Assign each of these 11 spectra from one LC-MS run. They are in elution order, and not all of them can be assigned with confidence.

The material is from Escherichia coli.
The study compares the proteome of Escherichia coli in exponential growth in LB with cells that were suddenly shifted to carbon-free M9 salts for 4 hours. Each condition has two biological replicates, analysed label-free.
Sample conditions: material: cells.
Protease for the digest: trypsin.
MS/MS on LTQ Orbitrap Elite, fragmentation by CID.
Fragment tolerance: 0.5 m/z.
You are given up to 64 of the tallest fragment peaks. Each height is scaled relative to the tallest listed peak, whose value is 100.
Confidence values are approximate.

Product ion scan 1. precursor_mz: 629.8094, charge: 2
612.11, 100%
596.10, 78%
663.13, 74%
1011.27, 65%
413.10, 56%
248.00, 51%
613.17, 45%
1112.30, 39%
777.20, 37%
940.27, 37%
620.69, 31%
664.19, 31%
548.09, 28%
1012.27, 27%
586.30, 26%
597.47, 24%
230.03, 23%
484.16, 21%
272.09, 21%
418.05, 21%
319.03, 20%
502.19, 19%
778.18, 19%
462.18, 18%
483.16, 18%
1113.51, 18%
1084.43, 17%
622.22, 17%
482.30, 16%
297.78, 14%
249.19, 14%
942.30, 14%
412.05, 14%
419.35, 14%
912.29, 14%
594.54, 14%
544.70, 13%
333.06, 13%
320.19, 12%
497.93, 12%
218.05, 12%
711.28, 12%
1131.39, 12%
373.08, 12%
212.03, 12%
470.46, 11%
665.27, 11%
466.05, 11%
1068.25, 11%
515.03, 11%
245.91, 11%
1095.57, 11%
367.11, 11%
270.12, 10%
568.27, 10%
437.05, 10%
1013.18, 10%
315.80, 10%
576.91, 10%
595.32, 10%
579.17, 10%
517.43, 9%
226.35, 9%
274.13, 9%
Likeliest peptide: RYVEDNYATK (prob. 0.99)
Formula: C55H83N15O19
Calculated monoisotopic mass: 1257.5990 Da
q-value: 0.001
Cleavage: one end was not made by the enzyme
Interpreted peaks: y2-H2O (230.03), y2 (248.00), y3 (319.03), b4 (548.09), y5 (596.10), precursor-H2O 2+ (620.69), b5 (663.13), b5 iso1 (664.19), y6 (711.28), b6 (777.20), b6 iso1 (778.18), a7 (912.29), b7 (940.27), b8 (1011.27), b8 iso1 (1012.27), b9 (1112.30)

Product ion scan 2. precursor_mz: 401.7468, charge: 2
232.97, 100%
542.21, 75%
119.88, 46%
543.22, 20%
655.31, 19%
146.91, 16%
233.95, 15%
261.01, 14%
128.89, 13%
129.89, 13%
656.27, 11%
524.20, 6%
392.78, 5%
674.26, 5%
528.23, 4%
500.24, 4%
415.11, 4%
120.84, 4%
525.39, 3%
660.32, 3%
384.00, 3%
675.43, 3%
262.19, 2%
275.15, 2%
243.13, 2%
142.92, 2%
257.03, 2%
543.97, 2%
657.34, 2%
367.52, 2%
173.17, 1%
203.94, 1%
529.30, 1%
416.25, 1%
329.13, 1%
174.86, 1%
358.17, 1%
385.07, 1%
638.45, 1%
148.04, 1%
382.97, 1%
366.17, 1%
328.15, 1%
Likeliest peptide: FIN[-17.0265]GLKK (prob. 0.75)
Interpreted peaks: y1 (146.91), a2 (232.97), b2 (261.01), y2 (275.15), precursor-H2O 2+ (392.78), b4 (415.11), b4 iso1 (416.25), a5 (500.24), y5-H2O (524.20), b5 (528.23), b5 iso1 (529.30), y5 (542.21), y5 iso1 (543.22), y6 (655.31)

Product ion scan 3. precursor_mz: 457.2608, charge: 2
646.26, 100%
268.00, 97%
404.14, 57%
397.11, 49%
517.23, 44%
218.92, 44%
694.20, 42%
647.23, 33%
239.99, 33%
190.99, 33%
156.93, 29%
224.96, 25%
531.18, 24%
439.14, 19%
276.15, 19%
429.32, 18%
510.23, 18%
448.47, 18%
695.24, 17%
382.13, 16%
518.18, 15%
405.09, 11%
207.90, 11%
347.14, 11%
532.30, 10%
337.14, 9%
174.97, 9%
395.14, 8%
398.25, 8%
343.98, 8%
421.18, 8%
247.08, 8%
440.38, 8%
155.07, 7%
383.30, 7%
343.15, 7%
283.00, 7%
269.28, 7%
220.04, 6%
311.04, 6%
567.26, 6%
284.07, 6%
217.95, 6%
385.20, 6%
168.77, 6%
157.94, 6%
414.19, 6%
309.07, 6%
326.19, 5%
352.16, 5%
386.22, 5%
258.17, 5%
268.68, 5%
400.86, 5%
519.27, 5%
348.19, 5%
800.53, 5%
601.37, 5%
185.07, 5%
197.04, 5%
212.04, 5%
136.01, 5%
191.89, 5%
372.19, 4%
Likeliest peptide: unassigned

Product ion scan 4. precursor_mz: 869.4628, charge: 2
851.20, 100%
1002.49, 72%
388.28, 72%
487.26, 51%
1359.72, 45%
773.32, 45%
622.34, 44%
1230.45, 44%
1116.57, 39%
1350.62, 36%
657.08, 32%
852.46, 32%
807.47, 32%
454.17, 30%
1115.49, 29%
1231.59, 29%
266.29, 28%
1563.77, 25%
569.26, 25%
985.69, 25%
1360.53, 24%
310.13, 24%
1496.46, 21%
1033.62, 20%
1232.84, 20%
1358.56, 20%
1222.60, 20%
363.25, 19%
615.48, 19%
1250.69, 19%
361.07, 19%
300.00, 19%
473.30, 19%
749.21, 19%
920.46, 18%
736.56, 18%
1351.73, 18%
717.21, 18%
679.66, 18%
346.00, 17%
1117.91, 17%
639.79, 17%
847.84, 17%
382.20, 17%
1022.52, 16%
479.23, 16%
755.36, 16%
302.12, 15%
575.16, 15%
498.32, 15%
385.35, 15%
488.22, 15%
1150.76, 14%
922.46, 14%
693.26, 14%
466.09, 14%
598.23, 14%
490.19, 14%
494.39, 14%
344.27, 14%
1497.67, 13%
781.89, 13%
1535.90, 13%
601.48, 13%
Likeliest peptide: LQHQDLQTSAQQIAR as its M+1 isotope (prob. 0.99)
Formula: C72H121N25O25
Calculated monoisotopic mass: 1735.8965 Da
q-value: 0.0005
Interpreted peaks: b3-H2O (361.07), a4 (479.23), y4 (487.26), y4 iso1 (488.22), b4-NH3 (490.19), y5-NH3 (598.23), b5 (622.34), b6-H2O (717.21), y7-H2O (755.36), y7 (773.32), b14 2+ (781.89), y9 (1002.49), y10 (1115.49), a11 (1222.60), y11 (1230.45), y11 iso1 (1231.59), b11 (1250.69), y12 (1358.56)

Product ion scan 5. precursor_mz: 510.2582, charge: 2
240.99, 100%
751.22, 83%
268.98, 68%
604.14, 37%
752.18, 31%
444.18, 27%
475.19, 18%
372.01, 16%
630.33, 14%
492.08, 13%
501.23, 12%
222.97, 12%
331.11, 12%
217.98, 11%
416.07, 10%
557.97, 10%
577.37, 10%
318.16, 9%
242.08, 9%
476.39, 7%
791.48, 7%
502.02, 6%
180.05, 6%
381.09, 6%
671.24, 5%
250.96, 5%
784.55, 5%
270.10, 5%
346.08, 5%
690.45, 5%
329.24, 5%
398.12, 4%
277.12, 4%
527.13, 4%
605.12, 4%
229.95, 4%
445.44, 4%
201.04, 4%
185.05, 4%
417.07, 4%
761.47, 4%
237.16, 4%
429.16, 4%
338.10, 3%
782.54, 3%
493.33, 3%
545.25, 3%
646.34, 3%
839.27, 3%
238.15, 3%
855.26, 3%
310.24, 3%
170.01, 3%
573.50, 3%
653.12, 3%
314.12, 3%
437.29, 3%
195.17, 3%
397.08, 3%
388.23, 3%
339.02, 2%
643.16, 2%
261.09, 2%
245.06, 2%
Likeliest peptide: [+26.0157]-ELFEEQAK (prob. 0.50)
Interpreted peaks: y2-NH3 (201.04), y2 (217.98), a2 (240.99), b2-H2O (250.96), b2 (268.98), y3 (346.08), b3-H2O (398.12), b3 (416.07), b3 iso1 (417.07), y4 (475.19), precursor-H2O 2+ (501.23), b4-H2O (527.13), b4 (545.25), y5 (604.14), y5 iso1 (605.12), y6 (751.22), y6 iso1 (752.18), b7-H2O (855.26)

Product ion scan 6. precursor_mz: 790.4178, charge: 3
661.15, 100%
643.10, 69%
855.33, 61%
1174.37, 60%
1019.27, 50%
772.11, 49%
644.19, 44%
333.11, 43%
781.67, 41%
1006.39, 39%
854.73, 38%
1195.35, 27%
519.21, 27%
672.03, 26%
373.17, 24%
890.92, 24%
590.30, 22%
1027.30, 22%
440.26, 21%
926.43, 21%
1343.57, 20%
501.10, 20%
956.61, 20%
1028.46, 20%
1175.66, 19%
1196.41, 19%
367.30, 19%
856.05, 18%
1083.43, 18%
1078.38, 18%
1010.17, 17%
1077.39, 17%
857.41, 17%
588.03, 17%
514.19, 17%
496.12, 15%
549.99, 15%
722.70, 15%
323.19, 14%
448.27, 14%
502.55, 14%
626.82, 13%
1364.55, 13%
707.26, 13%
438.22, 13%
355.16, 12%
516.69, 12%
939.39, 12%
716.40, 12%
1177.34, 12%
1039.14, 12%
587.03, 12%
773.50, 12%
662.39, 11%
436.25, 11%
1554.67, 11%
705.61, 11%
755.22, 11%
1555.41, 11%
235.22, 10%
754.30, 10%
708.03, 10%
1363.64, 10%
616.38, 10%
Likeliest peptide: FGQGEAAPVVAPAPAPAPEVQTKH (prob. 0.90)
Formula: C107H165N29O32
Calculated monoisotopic mass: 2368.2175 Da
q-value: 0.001
Cleavage: one end was not made by the enzyme
Interpreted peaks: b3 (333.11), y13 3+ (448.27), y4-NH3 (496.12), b5-H2O (501.10), b5 (519.21), y11 2+ or y18-H2O 3+ (588.03), b6 (590.30), b7-H2O (643.10), b7 (661.15), y13 2+ (672.03), y14 2+ (707.26), y17 2+ (855.33), b9 (857.41), y18 2+ (890.92), y19 2+ (926.43), b10-NH3 (939.39), y9 (1006.39), y21 2+ (1019.27), b11 (1027.30), y10 (1077.39), y22 2+ (1083.43), y11 (1174.37), b13 (1195.35), b13 iso1 (1196.41), b15 (1363.64)

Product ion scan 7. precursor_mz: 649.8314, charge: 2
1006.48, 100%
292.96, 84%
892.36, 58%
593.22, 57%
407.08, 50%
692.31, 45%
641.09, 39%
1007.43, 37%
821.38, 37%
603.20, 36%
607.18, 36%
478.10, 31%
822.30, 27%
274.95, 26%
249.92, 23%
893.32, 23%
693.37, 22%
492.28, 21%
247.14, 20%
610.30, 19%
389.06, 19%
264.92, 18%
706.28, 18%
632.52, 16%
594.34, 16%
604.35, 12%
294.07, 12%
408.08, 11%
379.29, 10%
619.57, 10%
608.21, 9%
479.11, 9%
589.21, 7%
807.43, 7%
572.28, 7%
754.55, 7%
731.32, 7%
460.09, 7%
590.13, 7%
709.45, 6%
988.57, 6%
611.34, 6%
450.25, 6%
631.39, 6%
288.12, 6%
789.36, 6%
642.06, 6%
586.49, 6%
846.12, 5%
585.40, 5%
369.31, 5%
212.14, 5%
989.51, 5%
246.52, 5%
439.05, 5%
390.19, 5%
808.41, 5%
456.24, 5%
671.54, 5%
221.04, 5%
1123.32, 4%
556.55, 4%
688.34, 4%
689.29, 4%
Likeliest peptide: [+26.0157]-EHNAEVTGFIR (prob. 0.85)
Calculated monoisotopic mass: 1297.6415 Da
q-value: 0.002
Interpreted peaks: a2 (264.92), b2-H2O (274.95), y2 (288.12), b2 (292.96), b3-H2O (389.06), b3 (407.08), b3 iso1 (408.08), a4 (450.25), b4-H2O (460.09), b4 (478.10), b4 iso1 (479.11), y4 (492.28), y10 2+ (572.28), b5-H2O (589.21), y5 (593.22), y5 iso1 (594.34), b5 (607.18), b5 iso1 (608.21), precursor-H2O 2+ (641.09), b6-H2O (688.34), y6 (692.31), y6 iso1 (693.37), b6 (706.28), b7-H2O (789.36), b7 (807.43), y7 (821.38), y8 (892.36), y8 iso1 (893.32), y9-H2O (988.57), y9 (1006.48), y9 iso1 (1007.43)

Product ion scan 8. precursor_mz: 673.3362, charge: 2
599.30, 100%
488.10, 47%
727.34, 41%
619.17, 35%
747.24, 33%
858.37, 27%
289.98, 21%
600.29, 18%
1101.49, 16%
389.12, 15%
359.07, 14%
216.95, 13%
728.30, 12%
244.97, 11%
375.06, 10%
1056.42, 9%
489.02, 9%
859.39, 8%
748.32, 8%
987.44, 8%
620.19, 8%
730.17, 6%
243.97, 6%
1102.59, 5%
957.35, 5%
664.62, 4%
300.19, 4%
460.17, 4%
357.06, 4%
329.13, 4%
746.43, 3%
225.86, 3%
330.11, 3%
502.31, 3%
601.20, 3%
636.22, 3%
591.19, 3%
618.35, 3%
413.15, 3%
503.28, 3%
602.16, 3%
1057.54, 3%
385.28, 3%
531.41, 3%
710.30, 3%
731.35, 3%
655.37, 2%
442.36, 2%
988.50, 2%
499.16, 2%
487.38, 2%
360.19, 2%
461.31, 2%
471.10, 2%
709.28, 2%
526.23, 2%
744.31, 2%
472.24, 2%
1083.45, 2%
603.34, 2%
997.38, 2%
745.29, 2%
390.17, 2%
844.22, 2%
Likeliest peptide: [+26.0157]-AFNEMQPIVDR (prob. 0.90)
Calculated monoisotopic mass: 1344.6496 Da
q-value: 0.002
Interpreted peaks: a2 (216.95), b2 (244.97), y2 (289.98), y5 2+ (300.19), b3 (359.07), b3 iso1 (360.19), y3 (389.12), y3 iso1 (390.17), a4 (460.17), b4-NH3 (471.10), b4 (488.10), b4 iso1 (489.02), y4 (502.31), a5 (591.19), y5 (599.30), y5 iso1 (600.29), b5 (619.17), b5 iso1 (620.19), y6-H2O (709.28), y6-NH3 (710.30), y6 (727.34), y6 iso1 (728.30), b6-NH3 (730.17), b6-NH3 iso1 (731.35), b6 (747.24), b6 iso1 (748.32), b7 (844.22), y7 (858.37), y7 iso1 (859.39), b8 (957.35), y8 (987.44), y8 iso1 (988.50), b9 (1056.42), b9 iso1 (1057.54), y9-H2O (1083.45), y9 (1101.49), y9 iso1 (1102.59)

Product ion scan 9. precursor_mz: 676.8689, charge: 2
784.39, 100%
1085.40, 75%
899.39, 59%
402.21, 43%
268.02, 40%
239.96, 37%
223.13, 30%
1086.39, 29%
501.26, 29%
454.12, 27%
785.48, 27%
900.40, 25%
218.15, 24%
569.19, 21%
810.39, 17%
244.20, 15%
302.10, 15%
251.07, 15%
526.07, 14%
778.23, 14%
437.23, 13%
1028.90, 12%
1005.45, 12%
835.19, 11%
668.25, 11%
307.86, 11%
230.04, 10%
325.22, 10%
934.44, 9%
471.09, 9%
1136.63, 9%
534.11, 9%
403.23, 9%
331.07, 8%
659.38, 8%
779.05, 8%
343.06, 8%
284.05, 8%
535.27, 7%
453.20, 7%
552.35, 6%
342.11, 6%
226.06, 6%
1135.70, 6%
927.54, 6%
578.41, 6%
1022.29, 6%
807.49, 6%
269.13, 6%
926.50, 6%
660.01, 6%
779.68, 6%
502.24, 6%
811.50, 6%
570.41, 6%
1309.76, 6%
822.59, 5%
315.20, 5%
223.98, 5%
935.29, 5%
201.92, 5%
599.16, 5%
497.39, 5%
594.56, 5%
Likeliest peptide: [+26.0157]-QLGEDPWVAIAK (prob. 0.80)
Interpreted peaks: y2 (218.15), a2 (239.96), b2-NH3 (251.07), b2 (268.02), b3 (325.22), y3 (331.07), y4 (402.21), y4 iso1 (403.23), b4-NH3 (437.23), b4 (454.12), y5 (501.26), y5 iso1 (502.24), b5 (569.19), y7 (784.39), y7 iso1 (785.48), y8 (899.39), y8 iso1 (900.40), b8-NH3 (934.44), b8-NH3 iso1 (935.29), b9-NH3 (1005.45), b9 (1022.29), y10 (1085.40), y10 iso1 (1086.39)

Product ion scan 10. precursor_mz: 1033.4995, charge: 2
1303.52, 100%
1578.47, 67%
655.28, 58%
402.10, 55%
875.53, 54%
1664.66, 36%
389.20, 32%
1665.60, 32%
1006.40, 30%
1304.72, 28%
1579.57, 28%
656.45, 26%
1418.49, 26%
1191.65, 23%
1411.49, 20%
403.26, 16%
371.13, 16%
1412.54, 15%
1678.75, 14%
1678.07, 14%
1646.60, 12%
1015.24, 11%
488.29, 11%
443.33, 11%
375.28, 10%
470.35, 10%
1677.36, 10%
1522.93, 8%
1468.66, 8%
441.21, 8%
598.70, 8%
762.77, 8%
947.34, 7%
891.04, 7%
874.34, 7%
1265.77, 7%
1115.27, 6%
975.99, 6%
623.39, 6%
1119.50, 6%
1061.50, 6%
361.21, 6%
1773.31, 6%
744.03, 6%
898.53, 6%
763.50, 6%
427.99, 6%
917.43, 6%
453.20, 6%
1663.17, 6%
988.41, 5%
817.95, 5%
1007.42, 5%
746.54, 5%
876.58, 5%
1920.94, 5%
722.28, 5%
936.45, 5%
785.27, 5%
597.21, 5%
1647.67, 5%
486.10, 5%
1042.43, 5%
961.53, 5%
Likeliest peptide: SMAVVGCDPSIMGYGPVPASK (prob. 0.99)
Formula: C89H144N22O28S3
Calculated monoisotopic mass: 2064.9683 Da
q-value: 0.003
Interpreted peaks: a4 (361.21), b4-H2O (371.13), b4 (389.20), y4 (402.10), y4 iso1 (403.26), b5-H2O (470.35), b5 (488.29), y7 (655.28), y7 iso1 (656.45), y9 (875.53), y9 iso1 (876.58), b10 (947.34), y10-H2O (988.41), y10 (1006.40), y10 iso1 (1007.42), b11-H2O (1042.43), y11 (1119.50), b12 (1191.65), y13 (1303.52), y13 iso1 (1304.72), b14 (1411.49), b14 iso1 (1412.54), y14 (1418.49), b15 (1468.66), y16 (1578.47), y16 iso1 (1579.57), b17-H2O (1646.60), b17-H2O iso1 (1647.67), b17 (1664.66), b17 iso1 (1665.60)

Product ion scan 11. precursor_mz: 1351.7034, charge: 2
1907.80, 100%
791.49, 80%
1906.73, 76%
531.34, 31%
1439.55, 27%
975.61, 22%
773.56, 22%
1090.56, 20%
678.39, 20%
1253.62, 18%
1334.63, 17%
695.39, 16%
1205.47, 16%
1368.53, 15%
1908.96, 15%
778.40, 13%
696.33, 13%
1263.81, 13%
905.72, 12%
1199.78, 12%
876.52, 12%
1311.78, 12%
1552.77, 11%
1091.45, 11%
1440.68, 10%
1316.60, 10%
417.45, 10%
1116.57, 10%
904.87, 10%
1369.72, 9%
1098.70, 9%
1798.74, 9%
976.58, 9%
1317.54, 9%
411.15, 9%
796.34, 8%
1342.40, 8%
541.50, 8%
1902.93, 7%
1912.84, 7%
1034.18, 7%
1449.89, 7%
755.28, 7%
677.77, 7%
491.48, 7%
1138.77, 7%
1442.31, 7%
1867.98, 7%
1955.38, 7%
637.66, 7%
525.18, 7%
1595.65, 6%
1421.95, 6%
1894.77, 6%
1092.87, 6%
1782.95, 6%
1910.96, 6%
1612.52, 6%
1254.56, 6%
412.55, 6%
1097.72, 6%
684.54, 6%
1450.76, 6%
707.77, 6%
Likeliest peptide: [+26.0157]-TQTAPVATPQELADYDAIIFGTPTR (prob. 0.85)
Calculated monoisotopic mass: 2701.3599 Da
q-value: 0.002
Interpreted peaks: b4-NH3 (411.15), b5 (525.18), y5 (531.34), y6 or b7-NH3 (678.39), b7 (695.39), b8-H2O (778.40), y7 (791.49), b8 (796.34), b9-NH3 (876.52), y16 2+ (905.72), y9 (975.61), y9 iso1 (976.58), y10 (1090.56), y10 iso1 (1091.45), y11 (1253.62), y11 iso1 (1254.56), b12 (1263.81), b13-H2O (1316.60), b13-H2O iso1 (1317.54), b13 (1334.63), precursor-H2O 2+ (1342.40), y12 (1368.53), y12 iso1 (1369.72), y13 (1439.55), y13 iso1 (1440.68), b14 (1449.89), b14 iso1 (1450.76), y14 (1552.77), b15-NH3 (1595.65), b15 (1612.52), b17 (1798.74), b18-NH3 (1894.77), y17 (1906.73), y17 iso1 (1907.80)